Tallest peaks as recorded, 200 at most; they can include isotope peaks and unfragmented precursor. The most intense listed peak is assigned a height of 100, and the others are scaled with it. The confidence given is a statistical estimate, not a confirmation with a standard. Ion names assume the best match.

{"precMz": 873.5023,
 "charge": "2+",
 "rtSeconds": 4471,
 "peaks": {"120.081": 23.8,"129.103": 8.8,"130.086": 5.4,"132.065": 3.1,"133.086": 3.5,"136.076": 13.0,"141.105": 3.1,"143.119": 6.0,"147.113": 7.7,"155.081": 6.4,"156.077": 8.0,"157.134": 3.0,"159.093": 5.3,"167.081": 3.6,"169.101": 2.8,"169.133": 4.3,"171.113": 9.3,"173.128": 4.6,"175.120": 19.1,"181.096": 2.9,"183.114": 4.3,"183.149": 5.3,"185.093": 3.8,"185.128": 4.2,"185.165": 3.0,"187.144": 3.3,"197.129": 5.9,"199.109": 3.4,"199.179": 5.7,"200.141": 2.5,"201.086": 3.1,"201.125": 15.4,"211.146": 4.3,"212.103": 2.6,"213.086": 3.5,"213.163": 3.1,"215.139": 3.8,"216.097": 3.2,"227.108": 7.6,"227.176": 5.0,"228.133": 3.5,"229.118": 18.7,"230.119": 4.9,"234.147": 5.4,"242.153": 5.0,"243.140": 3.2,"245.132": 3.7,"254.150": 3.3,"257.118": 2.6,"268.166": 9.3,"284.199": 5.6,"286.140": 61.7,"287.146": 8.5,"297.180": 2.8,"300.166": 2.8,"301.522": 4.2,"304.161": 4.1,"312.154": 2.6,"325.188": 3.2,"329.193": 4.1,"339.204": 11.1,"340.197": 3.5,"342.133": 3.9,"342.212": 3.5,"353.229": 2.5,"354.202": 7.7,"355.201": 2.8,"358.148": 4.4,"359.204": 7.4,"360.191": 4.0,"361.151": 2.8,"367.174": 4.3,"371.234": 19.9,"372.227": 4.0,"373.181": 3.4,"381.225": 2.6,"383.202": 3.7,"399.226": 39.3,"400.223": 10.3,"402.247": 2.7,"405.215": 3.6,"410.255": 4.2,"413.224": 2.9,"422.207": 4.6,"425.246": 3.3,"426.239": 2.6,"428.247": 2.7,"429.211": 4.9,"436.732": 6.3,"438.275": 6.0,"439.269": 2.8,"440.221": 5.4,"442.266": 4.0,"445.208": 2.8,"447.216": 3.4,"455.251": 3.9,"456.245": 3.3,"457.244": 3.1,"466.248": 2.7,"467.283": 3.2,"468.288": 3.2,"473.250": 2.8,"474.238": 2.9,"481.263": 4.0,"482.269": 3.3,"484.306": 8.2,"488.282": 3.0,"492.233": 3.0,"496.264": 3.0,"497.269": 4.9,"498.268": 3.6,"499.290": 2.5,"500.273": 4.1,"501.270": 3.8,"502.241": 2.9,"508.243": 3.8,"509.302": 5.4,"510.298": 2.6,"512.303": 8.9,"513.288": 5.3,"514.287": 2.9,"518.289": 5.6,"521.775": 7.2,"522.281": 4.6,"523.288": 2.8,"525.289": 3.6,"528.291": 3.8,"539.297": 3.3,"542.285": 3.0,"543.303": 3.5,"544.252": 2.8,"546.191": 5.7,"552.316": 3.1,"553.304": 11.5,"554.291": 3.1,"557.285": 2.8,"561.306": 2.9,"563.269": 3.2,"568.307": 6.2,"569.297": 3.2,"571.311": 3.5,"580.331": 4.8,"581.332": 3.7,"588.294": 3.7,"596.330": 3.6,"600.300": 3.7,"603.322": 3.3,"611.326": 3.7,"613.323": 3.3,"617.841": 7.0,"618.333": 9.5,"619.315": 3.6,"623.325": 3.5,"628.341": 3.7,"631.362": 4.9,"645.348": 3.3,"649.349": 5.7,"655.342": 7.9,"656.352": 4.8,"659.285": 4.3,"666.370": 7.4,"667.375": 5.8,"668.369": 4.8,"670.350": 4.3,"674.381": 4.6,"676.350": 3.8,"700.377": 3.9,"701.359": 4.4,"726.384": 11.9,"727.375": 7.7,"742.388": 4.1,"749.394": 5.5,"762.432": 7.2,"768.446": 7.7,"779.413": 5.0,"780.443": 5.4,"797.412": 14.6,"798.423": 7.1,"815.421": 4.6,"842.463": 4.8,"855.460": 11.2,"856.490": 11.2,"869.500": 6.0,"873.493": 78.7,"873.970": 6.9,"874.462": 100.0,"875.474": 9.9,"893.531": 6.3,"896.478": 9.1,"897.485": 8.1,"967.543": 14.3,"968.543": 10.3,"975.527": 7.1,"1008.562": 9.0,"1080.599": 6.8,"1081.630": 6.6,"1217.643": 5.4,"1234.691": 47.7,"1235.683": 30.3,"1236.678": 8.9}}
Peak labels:
ion	m/z
y(1)	156.077
y(3)	342.133
y(5)	568.307
y(6)	655.342
y(7)	726.384
y(8)	797.412
y(9)	896.478
y(11)	1080.599
y(13)	1234.691
y(13)²⁺	617.841
y(14)²⁺	674.381
b(2)	229.118
b(3)	286.140
b(4)	399.226
b(5)	512.303
b(7)	666.370
y(8)-H2O	779.413
a(2)	201.125
precursor²⁺	873.493
LPG internal	268.166
PGIA internal	339.204
b(3) isotope	287.146
b(7) isotope	667.375
y(9) isotope	897.485
Likeliest peptide: DLGLLPGIAVAASLIDAH
Reliability: high, 99%
Modifications: none
Molecular formula: C79H132N20O24
Explained intensity: 29%
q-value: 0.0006
Termini: one end was not made by the enzyme

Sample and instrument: The sample material stems from Homo sapiens. The protease used was trypsin. Mass spectrometer: Q Exactive HF. Fragmentation method: HCD.